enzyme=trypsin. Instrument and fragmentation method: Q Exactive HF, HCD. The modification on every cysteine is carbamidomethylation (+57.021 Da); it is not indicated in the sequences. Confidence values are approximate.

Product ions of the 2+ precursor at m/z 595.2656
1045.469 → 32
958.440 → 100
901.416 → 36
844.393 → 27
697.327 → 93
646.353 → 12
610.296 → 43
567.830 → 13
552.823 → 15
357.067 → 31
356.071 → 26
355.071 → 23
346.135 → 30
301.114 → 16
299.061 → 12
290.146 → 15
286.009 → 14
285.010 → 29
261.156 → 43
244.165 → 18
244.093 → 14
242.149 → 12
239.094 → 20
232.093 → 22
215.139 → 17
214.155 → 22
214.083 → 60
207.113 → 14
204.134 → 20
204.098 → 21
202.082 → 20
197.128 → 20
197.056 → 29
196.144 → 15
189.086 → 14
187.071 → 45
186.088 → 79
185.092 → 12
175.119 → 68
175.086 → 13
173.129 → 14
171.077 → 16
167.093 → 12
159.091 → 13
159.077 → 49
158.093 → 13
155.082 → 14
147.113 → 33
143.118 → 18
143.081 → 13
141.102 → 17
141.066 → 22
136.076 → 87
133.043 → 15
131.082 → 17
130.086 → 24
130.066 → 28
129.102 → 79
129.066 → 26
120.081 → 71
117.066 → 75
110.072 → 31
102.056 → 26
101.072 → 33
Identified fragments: y1 +R 175.119, y6 610.296, y7 +S 697.327, y8 +F 844.393, y9 +G 901.416, y10 +G 958.440, b3 +SSG 232.093, b5 +GG 346.135, y1-NH3 158.093, b3-H2O 214.083, a3 204.098, int SGG 202.082, imm(F) 120.081
Peptide matches:
- SSGGGFSGGSFSR	secure, 98%
Mods: none | Molecular formula: C49H72N16O19 | Matched intensity: 32% | Source protein: Keratin, type I cytoskeletal 10 (PAL_GLEAN10019584, L5JQ41) | Observed mass: 1188.517 Da